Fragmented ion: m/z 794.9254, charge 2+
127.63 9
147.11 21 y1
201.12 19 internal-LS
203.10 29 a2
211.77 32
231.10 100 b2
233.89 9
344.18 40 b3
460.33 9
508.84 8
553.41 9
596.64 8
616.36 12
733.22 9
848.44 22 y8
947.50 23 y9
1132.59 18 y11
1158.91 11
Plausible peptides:
  TELINAVAE[Methyl]ASELSK, 20%
  TELINAVAEASE[Methyl]LSK, 20%
  something unlisted, 60%
Precursor neutral mass: 1587.836 Da

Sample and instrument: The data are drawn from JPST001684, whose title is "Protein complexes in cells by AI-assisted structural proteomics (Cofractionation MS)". Sampled organism(s): Bacillus subtilis subsp. subtilis str. 168. Experimental condition: strain: 168. Protease: trypsin. These spectra were measured on Q Exactive.